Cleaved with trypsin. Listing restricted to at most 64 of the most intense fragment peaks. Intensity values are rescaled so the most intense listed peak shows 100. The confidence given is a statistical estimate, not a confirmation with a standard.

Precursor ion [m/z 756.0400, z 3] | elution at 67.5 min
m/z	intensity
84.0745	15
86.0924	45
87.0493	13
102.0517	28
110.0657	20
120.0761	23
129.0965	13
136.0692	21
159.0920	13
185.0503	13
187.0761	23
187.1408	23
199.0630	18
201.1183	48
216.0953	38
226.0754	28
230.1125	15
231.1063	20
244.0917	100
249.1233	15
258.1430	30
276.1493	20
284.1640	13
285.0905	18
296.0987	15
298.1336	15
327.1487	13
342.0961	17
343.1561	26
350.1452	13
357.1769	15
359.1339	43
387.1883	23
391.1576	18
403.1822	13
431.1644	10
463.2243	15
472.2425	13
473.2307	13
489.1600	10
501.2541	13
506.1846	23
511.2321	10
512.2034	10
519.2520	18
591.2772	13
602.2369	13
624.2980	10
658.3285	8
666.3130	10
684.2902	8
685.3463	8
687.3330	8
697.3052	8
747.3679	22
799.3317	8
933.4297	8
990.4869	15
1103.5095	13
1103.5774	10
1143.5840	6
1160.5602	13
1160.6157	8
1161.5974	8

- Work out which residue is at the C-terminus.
  Lysine [K].

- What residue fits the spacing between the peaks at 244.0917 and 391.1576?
  Peak-to-peak difference 147.0659; matches phenylalanine (F), residue mass 147.0684.

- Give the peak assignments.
  276.1493 y2; 519.2520 y4; 747.3679 y6; 933.4297 y7; 990.4869 y8; 1103.5095 y9; 1160.5602 y10; 244.0917 b2; 391.1576 b3; 506.1846 b4; 258.1430 y2-H2O; 387.1883 y3-H2O; 226.0754 b2-H2O; 489.1600 b4-NH3; 602.2369 b5-NH3; 216.0953 a2; 343.1561 internal DIN; 357.1769 internal INE; 359.1339 internal GWD; 403.1822 internal DLSS; 463.2243 internal FDLS; 102.0517 Imm-E; 159.0920 Imm-W

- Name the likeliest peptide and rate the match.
  NEFDLSSVTIGLGWDINEEK, almost certain

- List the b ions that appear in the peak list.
  b2, b3 and b4.